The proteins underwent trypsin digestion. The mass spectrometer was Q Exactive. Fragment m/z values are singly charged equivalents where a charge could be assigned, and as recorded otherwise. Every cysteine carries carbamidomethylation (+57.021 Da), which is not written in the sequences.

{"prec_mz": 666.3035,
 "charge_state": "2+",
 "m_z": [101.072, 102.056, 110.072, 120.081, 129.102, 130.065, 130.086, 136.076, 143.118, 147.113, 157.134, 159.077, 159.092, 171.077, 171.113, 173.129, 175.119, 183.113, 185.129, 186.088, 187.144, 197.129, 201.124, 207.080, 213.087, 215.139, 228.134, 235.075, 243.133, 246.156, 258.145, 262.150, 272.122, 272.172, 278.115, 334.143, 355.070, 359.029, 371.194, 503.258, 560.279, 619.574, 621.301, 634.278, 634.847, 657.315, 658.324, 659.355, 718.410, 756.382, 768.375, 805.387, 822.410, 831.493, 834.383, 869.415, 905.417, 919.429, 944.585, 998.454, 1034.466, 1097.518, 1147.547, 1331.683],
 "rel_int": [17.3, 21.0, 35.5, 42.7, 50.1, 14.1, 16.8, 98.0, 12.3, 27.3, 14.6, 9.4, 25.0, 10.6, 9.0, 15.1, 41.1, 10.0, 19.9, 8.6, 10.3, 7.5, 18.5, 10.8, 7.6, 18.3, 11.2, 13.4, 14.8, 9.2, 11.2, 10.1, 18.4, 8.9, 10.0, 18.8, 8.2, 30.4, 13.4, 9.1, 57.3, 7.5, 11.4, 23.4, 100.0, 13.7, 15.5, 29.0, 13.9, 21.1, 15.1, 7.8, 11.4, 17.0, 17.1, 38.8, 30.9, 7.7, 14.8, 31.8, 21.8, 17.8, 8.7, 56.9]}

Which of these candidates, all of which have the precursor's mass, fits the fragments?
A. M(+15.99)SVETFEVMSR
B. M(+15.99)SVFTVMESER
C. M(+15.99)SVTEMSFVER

A (M(+15.99)SVETFEVMSR). b and y ions matched to peaks: 9 for A, 5 for B and 6 for C.

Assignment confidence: confident
Labelled peaks:
* 175.12 = y1+ +R
* 262.15 = y2+ +S
* 621.30 = y5+ +EVM
* 768.38 = y6+ +F
* 869.42 = y7+ +T
* 998.45 = y8+ +E
* 1097.52 = y9+ +V
* 235.08 = b2+ +M(+15.99)S
* 334.14 = b3+ +V
* 171.08 = b2-CH4SO+
* 207.08 = a2+
* 102.06 = Imm-E
* 120.08 = Imm-F